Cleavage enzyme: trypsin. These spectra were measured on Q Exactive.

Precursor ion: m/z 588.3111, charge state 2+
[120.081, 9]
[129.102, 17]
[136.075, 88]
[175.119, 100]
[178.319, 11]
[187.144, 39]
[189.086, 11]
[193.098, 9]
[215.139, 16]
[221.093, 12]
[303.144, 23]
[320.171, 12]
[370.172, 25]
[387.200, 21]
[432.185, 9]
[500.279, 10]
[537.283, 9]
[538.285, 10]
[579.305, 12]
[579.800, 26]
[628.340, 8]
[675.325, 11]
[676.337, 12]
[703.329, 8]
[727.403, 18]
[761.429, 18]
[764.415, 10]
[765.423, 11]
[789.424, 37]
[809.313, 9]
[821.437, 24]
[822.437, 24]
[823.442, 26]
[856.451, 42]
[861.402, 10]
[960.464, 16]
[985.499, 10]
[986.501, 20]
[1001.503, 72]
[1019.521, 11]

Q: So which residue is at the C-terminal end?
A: Arginine [R].

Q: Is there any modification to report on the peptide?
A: No modifications to list.

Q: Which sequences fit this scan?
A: YREVQLPDR (99%)

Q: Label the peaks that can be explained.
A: 136.075 = imm(Y), 175.119 = y1, 303.144 = b2-NH3, 320.171 = b2, 370.172 = y3-NH3, 387.200 = y3, 432.185 = b3-NH3, 500.279 = y4, 579.305 = p-H2O++, 579.800 = p-NH3++, 628.340 = y5, 676.337 = b5, 727.403 = y6, 761.429 = a6, 789.424 = b6, 856.451 = y7, 1001.503 = b8

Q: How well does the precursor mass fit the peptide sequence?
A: m/z (calc) = 588.3120; error = -1.5 ppm.

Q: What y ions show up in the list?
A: y1, y3, y4, y5, y6 and y7.

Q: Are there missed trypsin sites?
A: 1 missed, following R2.

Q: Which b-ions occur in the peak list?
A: b2, b5, b6 and b8.